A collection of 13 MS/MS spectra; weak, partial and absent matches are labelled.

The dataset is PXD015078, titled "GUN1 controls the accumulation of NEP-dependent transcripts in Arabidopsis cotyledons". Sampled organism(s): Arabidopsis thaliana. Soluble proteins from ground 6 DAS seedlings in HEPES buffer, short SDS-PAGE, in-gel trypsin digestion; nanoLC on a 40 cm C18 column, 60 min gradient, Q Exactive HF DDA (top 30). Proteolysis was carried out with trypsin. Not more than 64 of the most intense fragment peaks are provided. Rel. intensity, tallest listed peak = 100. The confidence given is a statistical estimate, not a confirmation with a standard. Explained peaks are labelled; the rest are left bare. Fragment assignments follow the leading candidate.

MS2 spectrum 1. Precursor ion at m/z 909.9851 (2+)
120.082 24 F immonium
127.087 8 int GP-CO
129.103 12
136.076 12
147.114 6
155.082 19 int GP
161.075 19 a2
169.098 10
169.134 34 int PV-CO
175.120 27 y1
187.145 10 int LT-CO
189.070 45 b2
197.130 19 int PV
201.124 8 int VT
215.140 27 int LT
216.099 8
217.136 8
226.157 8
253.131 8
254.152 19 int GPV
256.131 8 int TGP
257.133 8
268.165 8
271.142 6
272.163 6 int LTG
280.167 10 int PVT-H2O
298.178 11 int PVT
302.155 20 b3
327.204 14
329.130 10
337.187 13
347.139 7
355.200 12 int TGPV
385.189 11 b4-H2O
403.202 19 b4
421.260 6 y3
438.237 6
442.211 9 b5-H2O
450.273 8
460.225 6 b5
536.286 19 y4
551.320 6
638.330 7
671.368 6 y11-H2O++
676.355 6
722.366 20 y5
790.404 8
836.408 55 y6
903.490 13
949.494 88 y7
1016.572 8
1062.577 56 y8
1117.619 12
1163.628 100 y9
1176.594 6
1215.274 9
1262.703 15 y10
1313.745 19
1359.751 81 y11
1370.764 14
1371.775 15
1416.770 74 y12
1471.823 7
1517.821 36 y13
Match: GMLTGPVTILNWS[Formyl]FVR
Posterior probability: 90%
Other contenders: n/a
Precursor error: +3.2 ppm; Share of listed intensity explained: 77%; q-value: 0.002; Observed mass: 1817.956 Da

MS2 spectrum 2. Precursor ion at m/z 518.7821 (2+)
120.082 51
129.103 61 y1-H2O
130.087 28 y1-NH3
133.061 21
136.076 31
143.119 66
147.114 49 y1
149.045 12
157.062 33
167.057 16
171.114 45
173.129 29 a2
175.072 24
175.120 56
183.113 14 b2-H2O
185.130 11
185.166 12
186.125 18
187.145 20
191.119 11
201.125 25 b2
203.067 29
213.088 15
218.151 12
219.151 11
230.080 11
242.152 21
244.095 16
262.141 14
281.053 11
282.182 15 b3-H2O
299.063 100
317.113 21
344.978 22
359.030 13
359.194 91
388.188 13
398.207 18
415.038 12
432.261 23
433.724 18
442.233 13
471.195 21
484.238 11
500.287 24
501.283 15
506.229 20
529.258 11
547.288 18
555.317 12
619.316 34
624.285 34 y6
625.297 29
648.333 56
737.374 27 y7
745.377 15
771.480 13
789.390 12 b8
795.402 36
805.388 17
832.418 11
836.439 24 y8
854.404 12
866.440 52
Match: VTVISSS[Formyl]STK
Posterior probability: 20%
Other contenders: VTVISSSS[Formyl]TK, 20%; VTVIS[Formyl]SSSTK, 20%; VTVISS[Formyl]SSTK, 20%; anything else, 20%
The doubt is over which residue is modified.
Protein match: Probable cinnamyl alcohol dehydrogenase 9 (CAD9, P42734); Location: 210-219; Observed mass: 1035.550 Da
Probable co-eluting peptide: GLAFTDKER, 2+, precursor 518.77. Ions: b2 171.114, y1 175.120, b3 242.152, y3 432.261, y4 547.288, y5 648.333, y6 795.402, y7 866.440

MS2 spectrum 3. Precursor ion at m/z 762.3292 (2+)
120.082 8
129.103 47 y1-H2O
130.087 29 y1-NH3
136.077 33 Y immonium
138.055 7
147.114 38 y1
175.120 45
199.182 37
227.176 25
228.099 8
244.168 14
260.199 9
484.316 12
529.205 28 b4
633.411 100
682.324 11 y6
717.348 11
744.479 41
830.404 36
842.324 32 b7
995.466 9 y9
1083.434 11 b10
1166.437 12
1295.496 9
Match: [Formyl]-RNDDSPEPSGYMK
Posterior probability: 30%
Other contenders: anything else, 70%
Observed mass: 1522.644 Da

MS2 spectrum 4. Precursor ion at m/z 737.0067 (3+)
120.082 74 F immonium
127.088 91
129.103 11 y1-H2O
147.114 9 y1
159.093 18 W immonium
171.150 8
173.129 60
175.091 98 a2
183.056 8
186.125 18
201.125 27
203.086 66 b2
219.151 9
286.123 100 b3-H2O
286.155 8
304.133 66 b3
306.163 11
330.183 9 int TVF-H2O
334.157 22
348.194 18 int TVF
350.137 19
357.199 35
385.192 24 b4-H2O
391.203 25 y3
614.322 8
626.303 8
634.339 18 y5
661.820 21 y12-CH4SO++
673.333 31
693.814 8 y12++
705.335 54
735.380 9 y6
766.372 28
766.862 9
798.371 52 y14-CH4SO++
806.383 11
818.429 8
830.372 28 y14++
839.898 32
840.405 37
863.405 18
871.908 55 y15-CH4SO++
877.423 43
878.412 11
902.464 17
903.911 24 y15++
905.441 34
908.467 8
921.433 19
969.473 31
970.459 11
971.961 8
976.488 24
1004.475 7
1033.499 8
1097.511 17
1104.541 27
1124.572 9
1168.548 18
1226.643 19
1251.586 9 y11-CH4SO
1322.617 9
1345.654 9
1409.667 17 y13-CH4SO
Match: AMTVFWSAM[Dioxidation]AQSMTSRPM[Oxidation]K
Posterior probability: 45%
Other contenders: AMTVFWSAMAQSM[Dioxidation]TSRPM[Oxidation]K, 40%; anything else, 15%
The doubt is over which residue is modified.
Observed mass: 2207.998 Da

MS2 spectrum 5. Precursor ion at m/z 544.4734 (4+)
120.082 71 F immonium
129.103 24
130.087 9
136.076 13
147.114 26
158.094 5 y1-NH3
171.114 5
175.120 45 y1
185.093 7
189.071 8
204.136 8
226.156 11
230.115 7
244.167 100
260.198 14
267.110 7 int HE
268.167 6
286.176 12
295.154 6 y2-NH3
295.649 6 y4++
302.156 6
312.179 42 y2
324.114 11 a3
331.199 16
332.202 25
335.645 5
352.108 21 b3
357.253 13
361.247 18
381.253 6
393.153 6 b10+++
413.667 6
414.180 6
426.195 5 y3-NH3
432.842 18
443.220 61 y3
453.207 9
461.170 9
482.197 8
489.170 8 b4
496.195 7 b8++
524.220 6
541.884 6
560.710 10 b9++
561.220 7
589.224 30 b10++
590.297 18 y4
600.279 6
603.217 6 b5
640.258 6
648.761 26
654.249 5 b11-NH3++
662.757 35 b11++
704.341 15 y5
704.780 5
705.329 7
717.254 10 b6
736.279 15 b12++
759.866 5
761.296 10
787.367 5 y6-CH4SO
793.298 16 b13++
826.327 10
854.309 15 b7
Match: C[Pyro-carbamidomethyl]AHHNNHHEGFM[Oxidation]NFMHR
Posterior probability: 70%
Other contenders: anything else, 30%
Observed mass: 2173.864 Da

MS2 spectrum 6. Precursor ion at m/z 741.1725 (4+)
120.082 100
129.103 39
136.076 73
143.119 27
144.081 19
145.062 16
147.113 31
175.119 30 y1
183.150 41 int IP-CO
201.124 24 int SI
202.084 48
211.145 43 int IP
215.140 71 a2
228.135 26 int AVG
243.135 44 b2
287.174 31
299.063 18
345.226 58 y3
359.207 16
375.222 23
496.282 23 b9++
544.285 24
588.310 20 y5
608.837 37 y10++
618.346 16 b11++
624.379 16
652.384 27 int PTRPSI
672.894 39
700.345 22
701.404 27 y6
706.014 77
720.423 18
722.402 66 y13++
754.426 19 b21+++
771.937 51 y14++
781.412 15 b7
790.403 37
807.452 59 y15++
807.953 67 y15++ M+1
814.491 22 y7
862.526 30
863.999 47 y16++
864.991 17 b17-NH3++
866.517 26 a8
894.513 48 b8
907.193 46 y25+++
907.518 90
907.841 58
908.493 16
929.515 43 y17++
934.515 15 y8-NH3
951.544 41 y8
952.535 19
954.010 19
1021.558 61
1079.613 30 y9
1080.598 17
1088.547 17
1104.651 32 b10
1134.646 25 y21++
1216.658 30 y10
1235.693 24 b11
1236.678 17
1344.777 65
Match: LEPTRPSIPIMLAVGAVHQHLIQN[Deamidated]GLR
Posterior probability: 98%
Other contenders: n/a
Precursor error: +7.6 ppm; Share of listed intensity explained: 53%; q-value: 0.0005; Observed mass: 2960.661 Da

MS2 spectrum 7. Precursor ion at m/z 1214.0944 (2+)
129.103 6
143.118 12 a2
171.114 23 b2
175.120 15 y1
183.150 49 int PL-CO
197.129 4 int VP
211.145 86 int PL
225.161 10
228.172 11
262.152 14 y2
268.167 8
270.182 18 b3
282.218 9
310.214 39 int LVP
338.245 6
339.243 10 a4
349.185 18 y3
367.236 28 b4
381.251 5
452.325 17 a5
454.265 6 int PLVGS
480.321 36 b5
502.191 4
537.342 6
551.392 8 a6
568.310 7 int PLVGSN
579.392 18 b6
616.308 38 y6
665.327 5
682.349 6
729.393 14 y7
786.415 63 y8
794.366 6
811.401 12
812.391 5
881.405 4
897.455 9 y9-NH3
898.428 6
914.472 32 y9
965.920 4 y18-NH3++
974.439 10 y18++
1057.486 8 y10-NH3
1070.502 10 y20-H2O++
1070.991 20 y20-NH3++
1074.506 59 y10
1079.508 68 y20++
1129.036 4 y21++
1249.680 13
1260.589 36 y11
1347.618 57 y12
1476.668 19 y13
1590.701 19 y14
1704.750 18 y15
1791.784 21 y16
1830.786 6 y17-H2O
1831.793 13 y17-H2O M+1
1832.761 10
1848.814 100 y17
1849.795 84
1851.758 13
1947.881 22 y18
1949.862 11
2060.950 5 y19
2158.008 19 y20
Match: GLVPLVGSNNESWC[Carbamidomethyl]QGLD[Dehydrated]GLSSR
Posterior probability: 85%
Other contenders: anything else, 15%
Precursor error: +3.9 ppm; Share of listed intensity explained: 82%; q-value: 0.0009; Observed mass: 2426.174 Da

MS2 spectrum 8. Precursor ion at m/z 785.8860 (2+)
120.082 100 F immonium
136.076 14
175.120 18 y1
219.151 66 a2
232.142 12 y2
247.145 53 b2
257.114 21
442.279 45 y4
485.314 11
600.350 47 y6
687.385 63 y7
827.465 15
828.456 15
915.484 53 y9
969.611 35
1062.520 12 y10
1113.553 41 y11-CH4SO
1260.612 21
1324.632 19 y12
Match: VFFDM[Oxidation]S[Formyl]LSGTPIGR
Posterior probability: 65%
Other contenders: anything else, 35%
Observed mass: 1569.757 Da

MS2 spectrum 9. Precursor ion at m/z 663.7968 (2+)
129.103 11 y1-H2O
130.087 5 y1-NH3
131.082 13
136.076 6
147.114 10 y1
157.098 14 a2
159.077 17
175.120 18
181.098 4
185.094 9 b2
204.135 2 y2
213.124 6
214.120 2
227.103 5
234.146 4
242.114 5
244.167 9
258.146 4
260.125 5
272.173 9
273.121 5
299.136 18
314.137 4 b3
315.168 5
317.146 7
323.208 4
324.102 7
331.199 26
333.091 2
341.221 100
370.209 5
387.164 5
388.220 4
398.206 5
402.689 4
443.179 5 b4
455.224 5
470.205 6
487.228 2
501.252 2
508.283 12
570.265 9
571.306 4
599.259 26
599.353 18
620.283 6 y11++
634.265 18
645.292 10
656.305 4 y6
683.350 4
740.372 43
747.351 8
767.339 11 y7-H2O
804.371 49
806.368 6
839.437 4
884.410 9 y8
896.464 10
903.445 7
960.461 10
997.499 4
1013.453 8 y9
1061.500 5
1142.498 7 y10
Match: SPEEVT[Formyl]GEEHGK
Posterior probability: 40%
Other contenders: anything else, 60%
Observed mass: 1325.579 Da

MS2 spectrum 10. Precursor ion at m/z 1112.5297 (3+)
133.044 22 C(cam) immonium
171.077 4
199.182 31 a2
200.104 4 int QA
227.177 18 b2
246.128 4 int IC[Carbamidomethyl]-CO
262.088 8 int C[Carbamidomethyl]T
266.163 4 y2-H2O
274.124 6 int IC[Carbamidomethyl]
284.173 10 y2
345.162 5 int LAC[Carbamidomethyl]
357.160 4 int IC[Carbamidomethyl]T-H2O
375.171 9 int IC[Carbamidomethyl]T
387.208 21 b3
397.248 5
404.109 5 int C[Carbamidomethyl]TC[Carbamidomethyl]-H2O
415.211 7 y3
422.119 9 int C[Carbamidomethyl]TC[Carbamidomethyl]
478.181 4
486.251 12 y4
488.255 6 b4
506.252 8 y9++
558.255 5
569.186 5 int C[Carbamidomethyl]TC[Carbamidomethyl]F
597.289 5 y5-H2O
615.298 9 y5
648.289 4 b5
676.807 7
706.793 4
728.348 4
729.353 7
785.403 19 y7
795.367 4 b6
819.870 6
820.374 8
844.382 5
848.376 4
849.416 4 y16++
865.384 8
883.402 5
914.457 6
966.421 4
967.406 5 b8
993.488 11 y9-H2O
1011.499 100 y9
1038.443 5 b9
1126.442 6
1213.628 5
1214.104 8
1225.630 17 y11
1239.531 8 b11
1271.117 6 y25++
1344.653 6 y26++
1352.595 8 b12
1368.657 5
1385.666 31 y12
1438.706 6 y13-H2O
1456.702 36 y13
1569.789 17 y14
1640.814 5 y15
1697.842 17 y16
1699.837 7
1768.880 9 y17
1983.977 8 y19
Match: IIC[Carbamidomethyl]TC[Carbamidomethyl]FN[Deamidated]GASNISQAGALAC[Carbamidomethyl]LTPEGLEAMHK
Posterior probability: 70%
Other contenders: IIC[Carbamidomethyl]TC[Carbamidomethyl]FNGASN[Deamidated]ISQAGALAC[Carbamidomethyl]LTPEGLEAMHK, 5%; anything else, 25%
The doubt is over which residue is modified.
Observed mass: 3334.567 Da

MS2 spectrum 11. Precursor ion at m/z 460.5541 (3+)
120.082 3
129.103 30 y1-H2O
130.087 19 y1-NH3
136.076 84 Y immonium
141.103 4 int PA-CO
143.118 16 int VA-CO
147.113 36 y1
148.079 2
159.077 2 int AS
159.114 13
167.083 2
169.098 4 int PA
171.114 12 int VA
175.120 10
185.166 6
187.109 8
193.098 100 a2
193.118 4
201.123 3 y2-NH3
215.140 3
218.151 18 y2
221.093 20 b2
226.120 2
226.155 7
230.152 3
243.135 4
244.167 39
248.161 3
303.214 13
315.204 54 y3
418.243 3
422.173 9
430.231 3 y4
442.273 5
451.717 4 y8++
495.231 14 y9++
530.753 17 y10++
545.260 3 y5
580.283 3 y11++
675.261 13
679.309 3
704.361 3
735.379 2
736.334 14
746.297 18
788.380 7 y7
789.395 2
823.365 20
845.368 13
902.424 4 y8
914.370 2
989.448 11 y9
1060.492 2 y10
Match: GYVASNS[Formyl]KDDPAK
Posterior probability: 90%
Other contenders: n/a
Precursor error: +2.9 ppm; Share of listed intensity explained: 67%; Observed mass: 1378.640 Da

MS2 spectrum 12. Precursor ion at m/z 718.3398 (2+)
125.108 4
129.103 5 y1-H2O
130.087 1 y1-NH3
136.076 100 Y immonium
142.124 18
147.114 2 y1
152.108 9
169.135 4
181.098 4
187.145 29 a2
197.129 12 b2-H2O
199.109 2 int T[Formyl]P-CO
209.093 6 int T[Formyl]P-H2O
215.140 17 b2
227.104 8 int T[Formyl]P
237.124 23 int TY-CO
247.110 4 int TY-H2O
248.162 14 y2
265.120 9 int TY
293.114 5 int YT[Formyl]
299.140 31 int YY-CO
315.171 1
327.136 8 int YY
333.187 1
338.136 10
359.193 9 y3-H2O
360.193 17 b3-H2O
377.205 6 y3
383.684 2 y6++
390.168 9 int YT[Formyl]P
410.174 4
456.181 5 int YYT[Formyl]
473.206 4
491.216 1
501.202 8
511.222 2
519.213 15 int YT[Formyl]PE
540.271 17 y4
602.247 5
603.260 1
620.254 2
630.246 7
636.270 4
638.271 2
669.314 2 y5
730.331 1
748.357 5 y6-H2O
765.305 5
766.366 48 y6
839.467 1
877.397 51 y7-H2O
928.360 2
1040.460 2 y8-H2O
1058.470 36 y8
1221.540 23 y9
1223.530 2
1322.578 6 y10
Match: LTYYT[Formyl]PEYETK
Posterior probability: 90%
Other contenders: n/a
Precursor error: +6.7 ppm; Share of listed intensity explained: 84%; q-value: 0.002; Observed mass: 1434.665 Da

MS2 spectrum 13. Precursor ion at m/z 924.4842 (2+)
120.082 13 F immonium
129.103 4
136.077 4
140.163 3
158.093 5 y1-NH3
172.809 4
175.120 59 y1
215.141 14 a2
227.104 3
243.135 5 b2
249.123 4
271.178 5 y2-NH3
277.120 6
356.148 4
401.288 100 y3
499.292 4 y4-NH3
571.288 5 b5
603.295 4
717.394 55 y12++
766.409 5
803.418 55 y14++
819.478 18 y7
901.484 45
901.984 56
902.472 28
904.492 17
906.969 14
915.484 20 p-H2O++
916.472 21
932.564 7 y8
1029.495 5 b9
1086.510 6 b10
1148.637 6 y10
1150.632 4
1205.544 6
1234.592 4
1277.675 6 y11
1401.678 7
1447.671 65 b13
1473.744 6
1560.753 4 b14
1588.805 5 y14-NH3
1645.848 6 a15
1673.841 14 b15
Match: LEGDRES[Formyl]TLGFVDLLR
Posterior probability: 70%
Other contenders: LEGDREST[Formyl]LGFVDLLR, 20%
The doubt is over which residue is modified.
Protein match: Ribulose bisphosphate carboxylase large chain (rbcL, O03042); Location: 335-350; Observed mass: 1846.954 Da